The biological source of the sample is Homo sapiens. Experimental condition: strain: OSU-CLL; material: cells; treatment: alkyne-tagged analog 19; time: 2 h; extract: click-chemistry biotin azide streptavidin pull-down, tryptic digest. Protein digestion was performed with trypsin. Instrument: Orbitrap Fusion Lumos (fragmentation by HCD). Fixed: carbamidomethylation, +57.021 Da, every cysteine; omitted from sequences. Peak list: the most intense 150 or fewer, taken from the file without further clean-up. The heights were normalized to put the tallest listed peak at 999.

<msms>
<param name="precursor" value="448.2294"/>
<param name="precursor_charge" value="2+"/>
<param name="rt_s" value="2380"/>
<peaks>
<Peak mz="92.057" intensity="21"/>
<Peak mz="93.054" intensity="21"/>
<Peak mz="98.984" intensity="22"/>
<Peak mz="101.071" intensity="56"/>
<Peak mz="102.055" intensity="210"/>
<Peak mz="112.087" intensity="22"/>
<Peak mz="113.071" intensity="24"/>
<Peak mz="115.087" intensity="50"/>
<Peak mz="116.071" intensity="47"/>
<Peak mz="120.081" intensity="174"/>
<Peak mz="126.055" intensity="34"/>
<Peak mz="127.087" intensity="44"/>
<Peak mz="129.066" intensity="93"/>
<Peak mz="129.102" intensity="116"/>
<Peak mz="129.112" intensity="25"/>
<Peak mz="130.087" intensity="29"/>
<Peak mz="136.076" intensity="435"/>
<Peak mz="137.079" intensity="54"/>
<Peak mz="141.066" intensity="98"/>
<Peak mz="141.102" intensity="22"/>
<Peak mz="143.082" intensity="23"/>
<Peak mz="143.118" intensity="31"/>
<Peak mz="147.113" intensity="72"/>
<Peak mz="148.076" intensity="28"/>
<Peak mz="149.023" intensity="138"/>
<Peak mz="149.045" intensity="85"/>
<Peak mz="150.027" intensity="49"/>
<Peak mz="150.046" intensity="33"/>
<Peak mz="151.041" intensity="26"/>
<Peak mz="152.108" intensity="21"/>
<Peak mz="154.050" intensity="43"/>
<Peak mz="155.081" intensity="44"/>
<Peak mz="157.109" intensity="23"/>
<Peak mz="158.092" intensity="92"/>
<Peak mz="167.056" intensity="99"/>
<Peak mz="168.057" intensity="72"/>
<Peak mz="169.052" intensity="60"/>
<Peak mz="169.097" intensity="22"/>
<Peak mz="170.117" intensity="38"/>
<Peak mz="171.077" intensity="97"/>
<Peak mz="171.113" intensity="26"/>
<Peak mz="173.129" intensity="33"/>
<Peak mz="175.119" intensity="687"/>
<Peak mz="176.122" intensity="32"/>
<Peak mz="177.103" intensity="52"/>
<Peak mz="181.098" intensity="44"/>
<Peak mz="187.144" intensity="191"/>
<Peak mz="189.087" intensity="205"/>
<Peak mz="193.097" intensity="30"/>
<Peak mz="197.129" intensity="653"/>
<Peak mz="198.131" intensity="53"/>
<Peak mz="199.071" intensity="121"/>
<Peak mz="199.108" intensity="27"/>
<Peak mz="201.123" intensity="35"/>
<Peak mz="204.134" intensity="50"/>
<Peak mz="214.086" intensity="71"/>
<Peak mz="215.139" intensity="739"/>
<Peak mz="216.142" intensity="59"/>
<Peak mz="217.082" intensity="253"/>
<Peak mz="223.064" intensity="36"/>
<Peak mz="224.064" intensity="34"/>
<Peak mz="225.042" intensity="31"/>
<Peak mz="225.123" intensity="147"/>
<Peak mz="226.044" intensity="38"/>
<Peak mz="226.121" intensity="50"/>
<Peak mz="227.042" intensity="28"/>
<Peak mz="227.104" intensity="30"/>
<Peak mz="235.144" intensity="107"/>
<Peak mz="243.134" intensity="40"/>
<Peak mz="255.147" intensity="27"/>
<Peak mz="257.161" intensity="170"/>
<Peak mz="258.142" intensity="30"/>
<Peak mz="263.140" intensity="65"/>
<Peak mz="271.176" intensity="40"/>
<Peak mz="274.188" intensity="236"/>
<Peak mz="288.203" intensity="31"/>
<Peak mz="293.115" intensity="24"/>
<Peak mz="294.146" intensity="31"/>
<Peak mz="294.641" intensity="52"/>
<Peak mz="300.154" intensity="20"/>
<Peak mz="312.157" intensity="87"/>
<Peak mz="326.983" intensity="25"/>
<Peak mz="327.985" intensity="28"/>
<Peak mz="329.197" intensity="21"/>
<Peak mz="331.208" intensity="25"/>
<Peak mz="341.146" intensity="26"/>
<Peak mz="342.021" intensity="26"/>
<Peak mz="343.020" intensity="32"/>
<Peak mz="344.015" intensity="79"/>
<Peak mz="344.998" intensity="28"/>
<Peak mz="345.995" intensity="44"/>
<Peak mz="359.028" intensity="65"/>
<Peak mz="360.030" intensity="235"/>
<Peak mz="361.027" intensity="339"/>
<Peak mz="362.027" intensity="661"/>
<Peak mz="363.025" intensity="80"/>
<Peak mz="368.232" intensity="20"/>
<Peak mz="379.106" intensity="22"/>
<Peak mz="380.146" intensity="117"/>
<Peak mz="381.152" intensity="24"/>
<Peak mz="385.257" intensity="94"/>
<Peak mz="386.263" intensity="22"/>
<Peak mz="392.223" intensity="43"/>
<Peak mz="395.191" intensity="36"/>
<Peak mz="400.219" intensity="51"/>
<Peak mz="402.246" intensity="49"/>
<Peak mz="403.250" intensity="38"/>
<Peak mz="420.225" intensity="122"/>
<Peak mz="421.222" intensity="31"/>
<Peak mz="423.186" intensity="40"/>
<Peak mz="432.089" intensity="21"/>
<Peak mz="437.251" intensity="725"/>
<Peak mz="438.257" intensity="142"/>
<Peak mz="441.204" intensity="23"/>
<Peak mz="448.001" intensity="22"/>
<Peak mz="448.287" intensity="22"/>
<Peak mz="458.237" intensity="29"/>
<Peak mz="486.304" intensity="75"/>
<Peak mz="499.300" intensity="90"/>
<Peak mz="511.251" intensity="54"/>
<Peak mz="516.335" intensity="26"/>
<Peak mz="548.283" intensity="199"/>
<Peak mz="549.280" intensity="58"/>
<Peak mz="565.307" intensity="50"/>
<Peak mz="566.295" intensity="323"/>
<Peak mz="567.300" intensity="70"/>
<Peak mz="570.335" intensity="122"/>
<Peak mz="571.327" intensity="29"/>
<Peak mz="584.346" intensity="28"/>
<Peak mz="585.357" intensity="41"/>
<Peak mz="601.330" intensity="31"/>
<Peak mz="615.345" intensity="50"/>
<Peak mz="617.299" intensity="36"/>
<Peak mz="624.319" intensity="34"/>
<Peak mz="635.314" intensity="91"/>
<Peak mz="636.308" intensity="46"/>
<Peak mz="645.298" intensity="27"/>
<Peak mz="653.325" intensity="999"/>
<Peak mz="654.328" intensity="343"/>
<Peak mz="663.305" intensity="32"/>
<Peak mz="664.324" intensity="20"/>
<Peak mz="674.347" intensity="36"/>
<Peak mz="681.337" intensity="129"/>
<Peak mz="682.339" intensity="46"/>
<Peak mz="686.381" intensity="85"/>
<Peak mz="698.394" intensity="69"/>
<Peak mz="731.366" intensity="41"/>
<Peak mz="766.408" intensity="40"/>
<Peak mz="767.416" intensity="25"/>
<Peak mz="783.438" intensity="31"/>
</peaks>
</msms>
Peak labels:
- y1 +R, 175.12
- y2 +V, 274.19
- y3 +Y, 437.25
- y4 +E, 566.30
- y5 +S, 653.33
- y6 +L, 766.41
- b2 +EL, 243.13
- y1-H2O, 157.11
- y1-NH3, 158.09
- y2-NH3, 257.16
- y3-NH3, 420.23
- y4-H2O, 548.28
- y5-H2O, 635.31
- b2-H2O, 225.12
- b3-H2O, 312.16
- a1, 102.06
- a2, 215.14
- int(LS-CO), 173.13
- int(SE-CO), 189.09
- int(SE-H2O), 199.07
- int(LS), 201.12
- int(SE), 217.08
- int(YV-CO), 235.14
- int(YV), 263.14
- int(EY), 293.12
- int(SEY), 380.15
- Imm-R-NH3, 112.09
- Imm-R, 129.11
- Imm-Y, 136.08
- Imm-Y 13C, 137.08
- y1 13C, 176.12
- a2 13C, 216.14
- int(SEY) 13C, 381.15
- y3 13C, 438.26
- y4 13C, 567.30
- y5 13C, 654.33
- y6 13C, 767.42
Candidate: ELSEYVR
Confidence: almost certain
Modified residues: none | Mass error: -0.5 ppm | Share of listed intensity explained: 50% | Bonds covered: 6 of 6 | Protein: eIF5-mimic protein 2 (BZW1, Q7L1Q6) | Stretches of unproven order: none